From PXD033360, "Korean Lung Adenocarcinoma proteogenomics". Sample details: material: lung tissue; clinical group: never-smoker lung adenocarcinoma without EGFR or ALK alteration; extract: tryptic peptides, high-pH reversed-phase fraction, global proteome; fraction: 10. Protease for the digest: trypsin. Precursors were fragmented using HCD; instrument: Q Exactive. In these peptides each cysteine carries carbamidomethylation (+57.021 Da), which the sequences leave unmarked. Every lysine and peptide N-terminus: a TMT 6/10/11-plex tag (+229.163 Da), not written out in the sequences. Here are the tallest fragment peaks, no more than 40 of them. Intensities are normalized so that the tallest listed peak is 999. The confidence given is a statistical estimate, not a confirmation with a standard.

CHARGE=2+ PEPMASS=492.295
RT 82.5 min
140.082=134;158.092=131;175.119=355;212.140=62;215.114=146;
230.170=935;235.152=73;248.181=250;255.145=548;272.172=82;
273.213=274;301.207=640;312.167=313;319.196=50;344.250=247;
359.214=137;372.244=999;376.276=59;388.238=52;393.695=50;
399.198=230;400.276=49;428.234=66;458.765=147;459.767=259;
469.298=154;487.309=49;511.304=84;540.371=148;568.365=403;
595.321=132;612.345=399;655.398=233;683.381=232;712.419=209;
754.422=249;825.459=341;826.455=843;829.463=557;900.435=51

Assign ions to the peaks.
y1 +R (175.119) | y2 +P (272.172) | y6 (612.345) | y7 +A (683.381) | b1 +A (301.207) | b2 +A (372.244) | b3 +P (469.298) | b4 +V (568.365) | b5 +S (655.398) | b6 +G (712.419) | y1-NH3 (158.092) | y2-NH3 (255.145) | y3-NH3 (312.167) | y4-NH3 (399.198) | y6-NH3 (595.321) | a1 (273.213) | a2 (344.250) | a4 (540.371) | whole tag (230.170)

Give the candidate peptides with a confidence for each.
AAPVSGPR [firm]

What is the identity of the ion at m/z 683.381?
The peak at m/z 683.381 is the ion y7, which here means the last 7 residues (APVSGPR), charge 1+.